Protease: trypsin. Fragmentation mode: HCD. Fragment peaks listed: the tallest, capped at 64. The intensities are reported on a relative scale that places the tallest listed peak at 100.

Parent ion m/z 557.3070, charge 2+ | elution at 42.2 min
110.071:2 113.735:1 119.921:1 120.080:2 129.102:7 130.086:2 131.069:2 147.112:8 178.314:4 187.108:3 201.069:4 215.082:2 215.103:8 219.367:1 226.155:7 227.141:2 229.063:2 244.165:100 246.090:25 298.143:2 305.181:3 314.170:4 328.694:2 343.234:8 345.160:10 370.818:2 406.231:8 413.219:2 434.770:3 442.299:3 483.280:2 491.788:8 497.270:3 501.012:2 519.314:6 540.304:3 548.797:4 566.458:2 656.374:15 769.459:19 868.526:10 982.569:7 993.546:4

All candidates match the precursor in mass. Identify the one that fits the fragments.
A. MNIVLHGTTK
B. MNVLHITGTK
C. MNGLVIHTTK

B. Matched b and y ions by option: 9 for A, 13 for B and 6 for C.

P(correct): 0.99
Peak identities:
imm H 110.07
y1-H2O 129.10
y1-NH3 130.09
y1 147.11
b2-NH3 229.06
b2 246.09
y3 305.18
y6++ 328.69
b3 345.16
y4 406.23
y8++ 434.77
y9-NH3++ 483.28
y9++ 491.79
y5 519.31
prec-NH3++ 548.80
y6 656.37
y7 769.46
y8 868.53
y9 982.57